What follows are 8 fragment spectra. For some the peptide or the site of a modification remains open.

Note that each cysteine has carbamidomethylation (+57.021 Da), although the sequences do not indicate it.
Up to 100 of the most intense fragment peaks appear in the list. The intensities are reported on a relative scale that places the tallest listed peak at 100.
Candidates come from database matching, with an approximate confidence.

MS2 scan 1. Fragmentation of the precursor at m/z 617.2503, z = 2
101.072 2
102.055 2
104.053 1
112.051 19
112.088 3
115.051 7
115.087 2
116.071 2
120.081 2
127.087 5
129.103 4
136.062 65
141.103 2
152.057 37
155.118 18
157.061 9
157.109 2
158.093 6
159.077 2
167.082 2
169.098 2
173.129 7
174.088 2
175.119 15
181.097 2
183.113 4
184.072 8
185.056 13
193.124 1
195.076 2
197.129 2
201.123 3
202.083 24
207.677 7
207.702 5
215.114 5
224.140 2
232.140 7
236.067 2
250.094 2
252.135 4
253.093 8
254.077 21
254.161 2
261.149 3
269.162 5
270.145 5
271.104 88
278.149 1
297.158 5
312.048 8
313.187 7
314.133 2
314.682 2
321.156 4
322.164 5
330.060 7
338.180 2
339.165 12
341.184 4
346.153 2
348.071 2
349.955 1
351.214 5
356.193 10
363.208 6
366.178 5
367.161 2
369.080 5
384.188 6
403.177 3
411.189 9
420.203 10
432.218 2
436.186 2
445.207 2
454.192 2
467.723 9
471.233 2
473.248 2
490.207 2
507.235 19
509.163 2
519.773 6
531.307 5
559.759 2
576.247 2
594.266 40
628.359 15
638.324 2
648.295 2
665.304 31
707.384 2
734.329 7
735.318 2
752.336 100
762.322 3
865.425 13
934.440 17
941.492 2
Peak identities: 175.119 is y1, 232.140 is y2, 420.203 is y4, 507.235 is y5, 594.266 is y6, 665.304 is y7, 752.336 is y8, 865.425 is y9, 202.083 is b2, 369.080 is b3, 157.109 is y1-H2O, 158.093 is y1-NH3, 215.114 is y2-NH3, 346.153 is y3-NH3, 403.177 is y4-NH3, 490.207 is y5-NH3, 734.329 is y8-H2O, 934.440 is y10-H3PO4, 467.723 is y10-H3PO4²⁺, 184.072 is b2-H2O, 185.056 is b2-NH3, 271.104 is b3-H3PO4, 384.188 is b4-H3PO4, 174.088 is a2, 159.077 is int SA, 173.129 is int IS-CO, 183.113 is int IS-H2O, 201.123 is int IS, 104.053 is imm. M, 112.088 is imm. R-NH3
Plausible peptides: {"SNS(+79.97)ISASSGMGR": 0.99}

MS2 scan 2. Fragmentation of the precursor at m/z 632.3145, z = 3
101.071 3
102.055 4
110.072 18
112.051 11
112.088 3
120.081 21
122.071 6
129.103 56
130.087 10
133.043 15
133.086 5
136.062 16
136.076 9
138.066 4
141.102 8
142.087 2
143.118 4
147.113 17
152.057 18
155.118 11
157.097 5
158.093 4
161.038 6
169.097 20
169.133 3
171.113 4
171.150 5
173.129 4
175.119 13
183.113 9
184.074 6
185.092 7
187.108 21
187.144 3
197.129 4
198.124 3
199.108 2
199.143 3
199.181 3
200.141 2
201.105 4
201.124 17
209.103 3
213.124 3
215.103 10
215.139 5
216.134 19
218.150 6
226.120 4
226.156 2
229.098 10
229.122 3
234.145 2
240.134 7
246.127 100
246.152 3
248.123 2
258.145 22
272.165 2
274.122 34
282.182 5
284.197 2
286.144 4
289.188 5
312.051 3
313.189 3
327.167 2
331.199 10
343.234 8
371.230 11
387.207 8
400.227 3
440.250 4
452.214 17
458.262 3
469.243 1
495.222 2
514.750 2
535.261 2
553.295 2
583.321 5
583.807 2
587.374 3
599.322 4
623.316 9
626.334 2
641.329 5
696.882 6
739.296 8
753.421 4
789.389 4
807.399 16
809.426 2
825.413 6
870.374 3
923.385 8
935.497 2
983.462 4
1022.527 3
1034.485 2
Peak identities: 147.113 is y1, 234.145 is y2, 331.199 is y3, 739.296 is y7, 923.385 is y9, 274.122 is b2, 387.207 is b3, 129.103 is y1-H2O, 130.087 is y1-NH3, 216.134 is y2-H2O, 313.189 is y3-H2O, 157.097 is y3-H2O²⁺, 641.329 is y7-H3PO4, 825.413 is y9-H3PO4, 626.334 is b6-H2O, 133.043 is a1, 246.127 is a2, 240.134 is int ISG-H2O, 258.145 is int ISG, 284.197 is int GLL, 371.230 is int LISG
Plausible peptides: {"CLISGLLSKPSPGSS(+79.97)PSK": 0.70, "CLISGLLSKPSPGS(+79.97)SPSK": 0.15}
The fragments leave the site open.

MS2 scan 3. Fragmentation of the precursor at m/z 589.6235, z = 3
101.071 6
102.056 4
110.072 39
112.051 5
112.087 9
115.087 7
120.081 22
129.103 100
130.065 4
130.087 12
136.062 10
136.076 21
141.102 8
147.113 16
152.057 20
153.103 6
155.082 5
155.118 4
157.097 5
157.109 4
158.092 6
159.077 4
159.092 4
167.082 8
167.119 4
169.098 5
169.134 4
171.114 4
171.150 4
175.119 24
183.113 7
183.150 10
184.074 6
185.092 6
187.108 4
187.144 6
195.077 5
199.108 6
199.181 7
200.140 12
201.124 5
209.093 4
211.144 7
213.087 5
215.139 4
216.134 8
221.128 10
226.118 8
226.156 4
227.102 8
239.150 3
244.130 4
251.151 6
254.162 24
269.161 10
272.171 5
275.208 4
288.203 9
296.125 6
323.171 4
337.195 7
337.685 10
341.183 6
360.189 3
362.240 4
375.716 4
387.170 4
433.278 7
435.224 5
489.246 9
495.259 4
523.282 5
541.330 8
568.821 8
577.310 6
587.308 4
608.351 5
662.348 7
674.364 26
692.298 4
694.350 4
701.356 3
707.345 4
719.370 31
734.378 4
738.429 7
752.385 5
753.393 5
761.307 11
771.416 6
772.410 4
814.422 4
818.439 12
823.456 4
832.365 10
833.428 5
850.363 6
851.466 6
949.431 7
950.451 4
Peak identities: 147.113 is y1, 275.208 is y2, 362.240 is y3, 433.278 is y4, 662.348 is y7, 719.370 is y8, 360.189 is y8²⁺, 818.439 is y9, 254.162 is b2, 692.298 is b5, 850.363 is b7, 949.431 is b8, 129.103 is y1-H2O, 130.087 is y1-NH3, 701.356 is y8-H2O, 337.195 is b3-H3PO4, 523.282 is b4-H3PO4, 752.385 is b7-H3PO4, 112.087 is imm. R-NH3, 159.092 is imm. W
Plausible peptides: {"RPT(+79.97)WASAVVGGGDASKK": 0.98}

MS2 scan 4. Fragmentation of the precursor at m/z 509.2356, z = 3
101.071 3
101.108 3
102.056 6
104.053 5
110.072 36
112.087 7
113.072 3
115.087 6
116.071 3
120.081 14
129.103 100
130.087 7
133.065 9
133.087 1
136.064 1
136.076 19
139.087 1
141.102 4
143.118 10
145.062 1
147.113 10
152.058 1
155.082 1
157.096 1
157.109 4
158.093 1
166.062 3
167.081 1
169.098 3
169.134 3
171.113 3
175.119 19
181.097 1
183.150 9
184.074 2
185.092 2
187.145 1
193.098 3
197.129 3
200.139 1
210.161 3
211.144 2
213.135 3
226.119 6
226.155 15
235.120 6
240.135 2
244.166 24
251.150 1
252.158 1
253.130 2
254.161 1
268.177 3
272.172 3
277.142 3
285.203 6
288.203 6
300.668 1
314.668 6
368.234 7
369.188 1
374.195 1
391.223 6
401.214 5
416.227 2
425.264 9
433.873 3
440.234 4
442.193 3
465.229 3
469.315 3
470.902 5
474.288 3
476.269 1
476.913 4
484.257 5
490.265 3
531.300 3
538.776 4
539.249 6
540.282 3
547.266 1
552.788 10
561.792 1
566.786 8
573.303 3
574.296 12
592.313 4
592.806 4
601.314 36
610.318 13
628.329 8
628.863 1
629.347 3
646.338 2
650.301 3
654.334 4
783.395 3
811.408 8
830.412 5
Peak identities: 175.119 is y1, 288.203 is y2, 425.264 is y3, 213.135 is y3²⁺, 654.334 is y5, 285.203 is b2, 157.109 is y1-H2O, 158.093 is y1-NH3, 268.177 is b2-NH3, 101.108 is imm. K, 102.056 is imm. E, 110.072 is imm. H, 112.087 is imm. R-NH3, 136.076 is imm. Y
Plausible peptides: {"RKTY(+79.97)NENDHLR": 0.65, "RKT(+79.97)YNENDHLR": 0.35}
The fragments leave the site open.

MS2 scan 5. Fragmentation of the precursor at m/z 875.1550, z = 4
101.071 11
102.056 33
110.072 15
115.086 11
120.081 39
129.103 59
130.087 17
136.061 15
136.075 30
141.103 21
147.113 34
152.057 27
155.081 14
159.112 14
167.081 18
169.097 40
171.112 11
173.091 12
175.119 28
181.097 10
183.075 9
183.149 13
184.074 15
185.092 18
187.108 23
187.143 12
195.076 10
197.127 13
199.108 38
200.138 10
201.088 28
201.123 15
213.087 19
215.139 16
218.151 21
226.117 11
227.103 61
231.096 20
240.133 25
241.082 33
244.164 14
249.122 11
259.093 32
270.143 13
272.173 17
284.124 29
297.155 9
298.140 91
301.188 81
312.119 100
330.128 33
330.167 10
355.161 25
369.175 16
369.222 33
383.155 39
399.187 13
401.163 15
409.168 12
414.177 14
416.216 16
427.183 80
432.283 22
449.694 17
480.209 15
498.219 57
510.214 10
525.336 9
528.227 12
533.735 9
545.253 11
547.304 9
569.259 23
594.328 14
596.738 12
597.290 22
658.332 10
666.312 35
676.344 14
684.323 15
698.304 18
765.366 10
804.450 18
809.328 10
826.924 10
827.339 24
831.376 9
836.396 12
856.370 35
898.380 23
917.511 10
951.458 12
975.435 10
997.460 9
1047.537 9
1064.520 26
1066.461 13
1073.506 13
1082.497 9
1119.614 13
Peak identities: 147.113 is y1, 218.151 is y2, 432.283 is y4, 547.304 is y5, 676.344 is y6, 804.450 is y7, 1119.614 is y10, 259.093 is b2, 330.128 is b3, 401.163 is b4, 498.219 is b5, 569.259 is b6, 698.304 is b7, 827.339 is b8, 898.380 is b9, 997.460 is b10, 129.103 is y1-H2O, 130.087 is y1-NH3, 200.138 is y2-H2O, 201.123 is y2-NH3, 658.332 is y6-H2O, 330.167 is y6-NH3²⁺, 1073.506 is y20-H2O²⁺, 241.082 is b2-H2O, 312.119 is b3-H2O, 383.155 is b4-H2O, 480.209 is b5-H2O, 809.328 is b8-H2O, 1066.461 is b11-H3PO4, 102.056 is a1, 231.096 is a2, 240.133 is int AAP, 298.140 is int PAE, 369.175 is int EAAP, 427.183 is int PAEE, 528.227 is int PEAET, 597.290 is int PAEEAV
Plausible peptides: {"EEAAPAEEAVS(+79.97)VAPEAETTSEAETTLKEDTLAK": 0.45, "EEAAPAEEAVSVAPEAET(+79.97)TSEAETTLKEDTLAK": 0.20, "EEAAPAEEAVSVAPEAETTS(+79.97)EAETTLKEDTLAK": 0.15, "EEAAPAEEAVSVAPEAETT(+79.97)SEAETTLKEDTLAK": 0.10}
The fragments leave the site open.

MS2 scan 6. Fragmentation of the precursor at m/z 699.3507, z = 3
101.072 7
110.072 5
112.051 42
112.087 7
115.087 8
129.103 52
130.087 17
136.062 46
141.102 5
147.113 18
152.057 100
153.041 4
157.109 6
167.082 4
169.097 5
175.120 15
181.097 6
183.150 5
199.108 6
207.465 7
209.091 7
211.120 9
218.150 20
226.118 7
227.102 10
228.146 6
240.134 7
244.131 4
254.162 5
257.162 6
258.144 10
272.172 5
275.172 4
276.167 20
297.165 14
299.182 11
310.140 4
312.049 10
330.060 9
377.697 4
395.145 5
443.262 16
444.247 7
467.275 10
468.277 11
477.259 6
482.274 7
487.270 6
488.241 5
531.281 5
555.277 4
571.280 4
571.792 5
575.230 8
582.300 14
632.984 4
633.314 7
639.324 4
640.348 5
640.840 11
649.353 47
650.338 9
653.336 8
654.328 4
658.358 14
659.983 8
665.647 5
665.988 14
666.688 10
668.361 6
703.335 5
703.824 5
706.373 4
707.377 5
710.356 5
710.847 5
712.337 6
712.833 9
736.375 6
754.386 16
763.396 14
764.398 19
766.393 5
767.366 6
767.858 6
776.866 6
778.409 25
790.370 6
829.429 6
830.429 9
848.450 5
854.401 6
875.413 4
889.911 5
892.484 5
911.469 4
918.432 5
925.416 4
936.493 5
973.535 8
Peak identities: 147.113 is y1, 275.172 is y2, 443.262 is y4, 299.182 is b3, 467.275 is b5, 582.300 is b6, 653.336 is b7, 754.386 is b8, 377.697 is b8²⁺, 668.361 is b14²⁺, 129.103 is y1-H2O, 130.087 is y1-NH3, 257.162 is y2-H2O, 258.144 is y2-NH3, 973.535 is y9-H3PO4, 487.270 is y9-H3PO4²⁺, 736.375 is b8-H2O, 936.493 is b10-H2O, 778.409 is b16-H3PO4²⁺, 115.087 is a2, 666.688 is parent-H3PO4³⁺, 226.118 is int APG, 101.072 is imm. Q, 110.072 is imm. H, 112.087 is imm. R-NH3
Plausible peptides: {"AARPADATISAPGRHT(+79.97)PAQK": 0.98}

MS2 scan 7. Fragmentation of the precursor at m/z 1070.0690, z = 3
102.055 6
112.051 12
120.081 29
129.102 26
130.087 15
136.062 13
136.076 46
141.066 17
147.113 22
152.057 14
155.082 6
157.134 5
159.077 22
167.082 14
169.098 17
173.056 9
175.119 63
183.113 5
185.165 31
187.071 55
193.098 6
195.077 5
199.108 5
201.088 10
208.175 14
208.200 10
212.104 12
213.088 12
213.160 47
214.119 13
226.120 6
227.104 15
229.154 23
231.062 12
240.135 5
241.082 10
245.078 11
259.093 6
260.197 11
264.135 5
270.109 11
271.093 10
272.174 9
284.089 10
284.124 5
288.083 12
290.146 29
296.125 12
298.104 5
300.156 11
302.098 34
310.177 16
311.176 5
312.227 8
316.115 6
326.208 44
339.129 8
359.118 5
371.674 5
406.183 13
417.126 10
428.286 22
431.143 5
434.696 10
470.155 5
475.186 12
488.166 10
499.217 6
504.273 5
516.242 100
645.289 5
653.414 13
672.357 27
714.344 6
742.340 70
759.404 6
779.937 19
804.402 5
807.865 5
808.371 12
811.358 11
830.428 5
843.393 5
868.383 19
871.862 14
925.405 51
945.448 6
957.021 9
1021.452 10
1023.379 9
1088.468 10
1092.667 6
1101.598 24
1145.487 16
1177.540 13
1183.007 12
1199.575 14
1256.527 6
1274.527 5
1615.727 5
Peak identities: 175.119 is y1, 290.146 is y2, 516.242 is y4, 645.289 is y5, 742.340 is y6, 371.674 is y6²⁺, 1023.379 is y9, 187.071 is b2, 302.098 is b3, 359.118 is b4, 488.166 is b5, 499.217 is y4-NH3, 811.358 is y7-H3PO4, 406.183 is y7-H3PO4²⁺, 868.383 is y8-H3PO4, 434.696 is y8-H3PO4²⁺, 925.405 is y9-H3PO4, 1088.468 is y10-H3PO4, 1145.487 is y11-H3PO4, 1274.527 is y12-H3PO4, 1183.007 is y21-H3PO4²⁺, 284.089 is b3-H2O, 470.155 is b5-H2O, 159.077 is a2, 173.056 is int DG, 199.108 is int PE-CO, 227.104 is int PE, 231.062 is int DD, 241.082 is int EE-H2O, 245.078 is int DE, 259.093 is int EE, 288.083 is int DDG, 298.104 is int GEE-H2O, 316.115 is int GEE, 417.126 is int DDGE, 431.143 is int DGEE, 102.055 is imm. E, 120.081 is imm. F, 136.076 is imm. Y
Plausible peptides: {"ADDGEEEGEERLEFDDEGYGGS(+79.97)PEPEDR": 0.99}

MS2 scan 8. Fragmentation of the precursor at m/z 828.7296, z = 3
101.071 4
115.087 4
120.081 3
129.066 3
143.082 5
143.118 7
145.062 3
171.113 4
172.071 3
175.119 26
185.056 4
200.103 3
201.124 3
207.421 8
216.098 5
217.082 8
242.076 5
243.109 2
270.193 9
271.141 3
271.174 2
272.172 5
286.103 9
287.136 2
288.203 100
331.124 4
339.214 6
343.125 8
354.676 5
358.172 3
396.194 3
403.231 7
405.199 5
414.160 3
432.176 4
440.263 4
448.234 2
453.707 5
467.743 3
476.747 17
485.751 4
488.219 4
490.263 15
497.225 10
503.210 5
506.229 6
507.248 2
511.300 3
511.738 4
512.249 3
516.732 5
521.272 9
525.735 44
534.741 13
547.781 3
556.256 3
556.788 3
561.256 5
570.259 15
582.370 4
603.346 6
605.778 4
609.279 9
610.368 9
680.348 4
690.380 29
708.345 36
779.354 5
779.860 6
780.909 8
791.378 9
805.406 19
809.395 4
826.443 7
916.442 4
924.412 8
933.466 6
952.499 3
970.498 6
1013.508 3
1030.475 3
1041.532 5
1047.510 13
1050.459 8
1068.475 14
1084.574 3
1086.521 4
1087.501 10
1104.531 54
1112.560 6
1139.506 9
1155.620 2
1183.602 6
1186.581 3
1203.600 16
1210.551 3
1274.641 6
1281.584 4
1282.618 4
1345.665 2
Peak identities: 175.119 is y1, 288.203 is y2, 403.231 is y3, 490.263 is y4, 603.346 is y5, 690.380 is y6, 805.406 is y7, 933.466 is y8, 1047.510 is y9, 1104.531 is y10, 1203.600 is y11, 1274.641 is y12, 1345.665 is y13, 270.193 is b2, 609.279 is b5, 708.345 is b6, 354.676 is b6²⁺, 809.395 is b7, 405.199 is b7²⁺, 924.412 is b8, 506.229 is b9²⁺, 1068.475 is b10, 534.741 is b10²⁺, 1139.506 is b11, 570.259 is b11²⁺, 1210.551 is b12, 605.778 is b12²⁺, 1281.584 is b13, 271.174 is y2-NH3, 916.442 is y8-NH3, 1030.475 is y9-NH3, 1086.521 is y10-H2O, 1087.501 is y10-NH3, 1186.581 is y11-NH3, 339.214 is b3-H3PO4, 440.263 is b4-H3PO4, 511.300 is b5-H3PO4, 610.368 is b6-H3PO4, 791.378 is b7-H2O, 396.194 is b7-H2O²⁺, 826.443 is b8-H3PO4, 453.707 is b8-H2O²⁺, 497.225 is b9-H2O²⁺, 970.498 is b10-H3PO4, 1050.459 is b10-H2O, 485.751 is b10-H3PO4²⁺, 525.735 is b10-H2O²⁺, 1041.532 is b11-H3PO4, 521.272 is b11-H3PO4²⁺, 561.256 is b11-H2O²⁺, 556.788 is b12-H3PO4²⁺, 1183.602 is b13-H3PO4, 680.348 is a6, 115.087 is int AA-CO, 129.066 is int GA, 143.082 is int AA, 143.118 is int AV-CO, 145.062 is int SG, 171.113 is int AV, 172.071 is int GN, 200.103 is int GAA, 201.124 is int VT, 216.098 is int SGA, 217.082 is int TD, 243.109 is int NQ, 271.141 is int VGN, 287.136 is int SGAA, 331.124 is int QDS, 101.071 is imm. Q
Plausible peptides: {"RLS(+79.97)TAVTDSGAAAVGNQDSLSDIR": 0.80, "RLST(+79.97)AVTDSGAAAVGNQDSLSDIR": 0.15}
The fragments leave the site open.

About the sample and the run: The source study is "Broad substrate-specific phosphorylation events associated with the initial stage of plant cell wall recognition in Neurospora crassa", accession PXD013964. Sample origin: Neurospora crassa. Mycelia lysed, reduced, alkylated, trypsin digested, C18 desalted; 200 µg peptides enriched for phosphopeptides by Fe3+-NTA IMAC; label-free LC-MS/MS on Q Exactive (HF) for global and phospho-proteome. Proteolysis was carried out with trypsin.